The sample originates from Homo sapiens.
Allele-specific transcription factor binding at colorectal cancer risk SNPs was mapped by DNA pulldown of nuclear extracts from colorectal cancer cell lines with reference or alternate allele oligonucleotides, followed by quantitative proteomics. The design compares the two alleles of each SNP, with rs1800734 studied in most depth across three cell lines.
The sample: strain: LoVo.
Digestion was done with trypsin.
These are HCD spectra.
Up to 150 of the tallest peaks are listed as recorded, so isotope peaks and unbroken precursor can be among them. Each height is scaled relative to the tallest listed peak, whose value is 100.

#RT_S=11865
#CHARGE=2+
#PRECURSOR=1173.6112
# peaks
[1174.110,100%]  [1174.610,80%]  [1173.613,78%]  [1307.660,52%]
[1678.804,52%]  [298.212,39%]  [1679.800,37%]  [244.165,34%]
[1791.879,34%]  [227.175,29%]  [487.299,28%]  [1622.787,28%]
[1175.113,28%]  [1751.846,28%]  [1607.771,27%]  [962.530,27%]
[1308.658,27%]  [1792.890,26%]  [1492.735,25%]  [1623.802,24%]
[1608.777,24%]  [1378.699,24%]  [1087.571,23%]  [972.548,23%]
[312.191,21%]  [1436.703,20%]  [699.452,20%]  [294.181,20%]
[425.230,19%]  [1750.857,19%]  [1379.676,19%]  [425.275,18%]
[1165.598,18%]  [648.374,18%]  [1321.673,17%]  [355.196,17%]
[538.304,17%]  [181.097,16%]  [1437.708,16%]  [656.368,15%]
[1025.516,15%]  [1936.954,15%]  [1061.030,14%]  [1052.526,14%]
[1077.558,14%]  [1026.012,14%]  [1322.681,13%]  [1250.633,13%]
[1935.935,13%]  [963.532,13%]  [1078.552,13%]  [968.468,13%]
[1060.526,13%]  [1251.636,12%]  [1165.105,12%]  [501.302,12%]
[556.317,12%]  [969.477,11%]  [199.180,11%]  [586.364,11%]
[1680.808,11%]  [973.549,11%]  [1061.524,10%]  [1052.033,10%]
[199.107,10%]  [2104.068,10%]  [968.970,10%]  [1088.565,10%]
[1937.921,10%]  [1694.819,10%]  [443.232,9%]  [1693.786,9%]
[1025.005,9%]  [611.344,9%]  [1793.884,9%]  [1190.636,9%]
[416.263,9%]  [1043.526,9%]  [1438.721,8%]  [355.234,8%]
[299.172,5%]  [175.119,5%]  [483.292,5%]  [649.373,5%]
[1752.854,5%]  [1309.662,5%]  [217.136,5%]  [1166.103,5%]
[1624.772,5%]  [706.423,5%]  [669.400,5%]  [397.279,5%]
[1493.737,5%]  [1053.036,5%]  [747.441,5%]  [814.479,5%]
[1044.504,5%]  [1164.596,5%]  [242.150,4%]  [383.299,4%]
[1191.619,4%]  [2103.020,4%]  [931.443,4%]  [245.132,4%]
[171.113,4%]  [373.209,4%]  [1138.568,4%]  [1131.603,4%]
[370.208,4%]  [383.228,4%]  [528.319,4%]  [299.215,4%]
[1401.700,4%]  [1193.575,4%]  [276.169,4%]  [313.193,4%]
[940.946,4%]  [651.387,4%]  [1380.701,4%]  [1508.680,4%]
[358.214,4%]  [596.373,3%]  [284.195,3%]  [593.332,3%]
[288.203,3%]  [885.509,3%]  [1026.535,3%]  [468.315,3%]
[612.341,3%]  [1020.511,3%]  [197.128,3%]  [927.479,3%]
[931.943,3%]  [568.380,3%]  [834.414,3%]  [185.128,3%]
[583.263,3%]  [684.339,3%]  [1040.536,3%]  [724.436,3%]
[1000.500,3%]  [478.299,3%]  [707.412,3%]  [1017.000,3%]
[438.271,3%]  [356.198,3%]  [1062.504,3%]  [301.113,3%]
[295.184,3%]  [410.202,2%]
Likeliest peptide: LLALGQGAWDMIDSQVFKEPK
ID confidence: confident
Also possible: none
PTMs: none
Elemental formula: C107H168N26O31S
Error: -0.5 ppm
Intensity explained: 51%
Backbone bonds with an ion: 16 of 20
Protein: Negative elongation factor B (NELFB, Q8WX92)
Organism: Homo sapiens
Observed mass: 2345.208 Da
Stretches of unproven order: G7-A8, S14-Q15, P20-K21
Labelled peaks:
244.17: y2
373.21: y3
501.30: y4
648.37: y5
747.44: y6
962.53: y8
1077.56: y9
1190.64: y10
1321.67: y11
1436.70: y12
1622.79: y13
1750.86: y15
1935.94: y17
968.47: y17++
1025.01: y18++
1060.53: y19++
227.18: b2
298.21: b3
468.32: b5
596.37: b6
724.44: b8
1052.03: b19++
355.20: y3-H2O
483.29: y4-H2O
931.44: y16-NH3++
706.42: b8-H2O
707.41: b8-NH3
1138.57: b11-H2O
1043.53: b19-NH3++
199.18: a2
568.38: a6
1164.60: precursor-H2O++
1165.11: precursor-NH3++
1173.61: precursor++
242.15: int ALG
299.17: int LGQ
355.23: int LALG
370.21: int ALGQ
299.22: b3 isotope
356.20: y3-H2O isotope
649.37: y5 isotope
931.94: y16-NH3++ isotope
963.53: y8 isotope
968.97: y17++ isotope
969.48: y17++ 2nd isotope
1025.52: y18++ isotope
1026.01: y18++ 2nd isotope
1052.53: b19++ isotope
1053.04: b19++ 2nd isotope
1061.03: y19++ isotope
1061.52: y19++ 2nd isotope
1078.55: y9 isotope
1165.60: precursor-NH3++ isotope
1166.10: precursor-NH3++ 2nd isotope
1174.11: precursor++ isotope
1174.61: precursor++ 2nd isotope
1175.11: precursor++ 3rd isotope
1322.68: y11 isotope
1437.71: y12 isotope
1438.72: y12 2nd isotope
1623.80: y13 isotope
1936.95: y17 isotope